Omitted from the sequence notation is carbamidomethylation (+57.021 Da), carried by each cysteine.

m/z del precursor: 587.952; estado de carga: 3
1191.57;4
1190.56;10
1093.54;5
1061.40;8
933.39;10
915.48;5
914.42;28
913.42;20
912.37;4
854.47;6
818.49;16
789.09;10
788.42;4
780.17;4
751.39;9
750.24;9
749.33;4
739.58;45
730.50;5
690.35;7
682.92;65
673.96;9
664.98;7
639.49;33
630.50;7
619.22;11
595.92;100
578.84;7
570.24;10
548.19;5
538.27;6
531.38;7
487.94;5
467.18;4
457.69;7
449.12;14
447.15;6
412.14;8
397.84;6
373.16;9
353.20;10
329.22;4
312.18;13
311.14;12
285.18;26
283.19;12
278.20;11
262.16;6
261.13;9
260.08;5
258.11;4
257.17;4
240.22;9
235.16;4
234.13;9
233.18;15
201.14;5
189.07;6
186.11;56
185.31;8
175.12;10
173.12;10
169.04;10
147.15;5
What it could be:
  ANVLSSPCDQAGLHHR 0.99
Modified residues: only the fixed ones
Monoisotopic mass: 1760.8376 Da
Share of listed intensity explained: 58%
Bonds covered: 13 of 15
Protein match: Protein FAM53B (FAM53B, Q14153)
Protein's organism: Homo sapiens
Identified fragments: y10++ 595.92, y12++ 682.92, b2 186.11, y13++ 739.58, y11++ 639.49, b3 285.18, y7 818.49, y3 449.12, y2 312.18, y5 619.22, b2-NH3 169.04, y14++ 789.09, y1 175.12, y10 1190.56, y8 933.39, y12-H2O++ 673.96, y6 690.35, y9-H2O++ 538.27, y9 1093.54, y13-H2O++ 730.50, y10 M+1 1191.57, a3 257.17

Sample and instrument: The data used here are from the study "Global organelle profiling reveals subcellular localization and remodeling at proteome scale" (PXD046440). Species listed for the study: Homo sapiens and Human coronavirus OC43. The sample: strain: HEK293; material: cells. Enzymatic digestion was performed using trypsin. MS instrument: Orbitrap Fusion Lumos | fragmentation: HCD. Fragment masses are of low resolution, good to about 0.5 m/z.